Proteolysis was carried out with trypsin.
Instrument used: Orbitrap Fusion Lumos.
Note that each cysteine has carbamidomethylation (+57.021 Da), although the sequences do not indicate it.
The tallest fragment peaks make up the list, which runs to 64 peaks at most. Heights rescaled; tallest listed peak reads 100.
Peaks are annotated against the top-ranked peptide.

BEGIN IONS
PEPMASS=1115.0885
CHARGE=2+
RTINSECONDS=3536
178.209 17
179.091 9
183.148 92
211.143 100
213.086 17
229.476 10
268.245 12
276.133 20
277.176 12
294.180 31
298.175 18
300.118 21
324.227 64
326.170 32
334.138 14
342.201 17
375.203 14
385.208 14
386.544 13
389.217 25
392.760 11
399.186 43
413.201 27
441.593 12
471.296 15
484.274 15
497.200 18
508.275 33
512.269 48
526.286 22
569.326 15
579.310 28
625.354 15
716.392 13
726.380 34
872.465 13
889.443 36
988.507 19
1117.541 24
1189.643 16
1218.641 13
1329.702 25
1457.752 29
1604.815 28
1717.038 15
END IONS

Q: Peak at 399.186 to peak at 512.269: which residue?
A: The peaks are 113.083 apart, matching leucine or isoleucine (L/I) with residue mass 113.084.

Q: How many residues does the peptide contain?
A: Its length is 20 residues.

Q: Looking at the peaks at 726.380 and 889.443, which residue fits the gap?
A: Gap: 163.063 | Match: tyrosine (Y) | Residue mass: 163.063

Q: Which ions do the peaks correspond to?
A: 294.180 [y2 +FK], 508.275 [y4 +DV], 579.310 [y5 +A], 726.380 [y6 +F], 889.443 [y7 +Y], 988.507 [y8 +V], 1117.541 [y9 +E], 1329.702 [y11 +IV], 1457.752 [y13 +GA], 1604.815 [y14 +F], 399.186 [b4], 512.269 [b5 +I], 625.354 [b6 +I], 484.274 [a5], 276.133 [FGA internal], 300.118 [SDP internal], 324.227 [PII internal], 326.170 [DPI internal], 334.138 [FAD internal], 342.201 [IVE internal], 389.217 [IFGA internal], 413.201 [SDPI internal], 471.296 [PIIF internal], 497.200 [YFAD internal]

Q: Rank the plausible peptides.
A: {"VSDPIIFGAIVEVYFADVFK": 0.98}

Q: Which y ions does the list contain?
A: y2, y4, y5, y6, y7, y8, y9, y11, y13 and y14.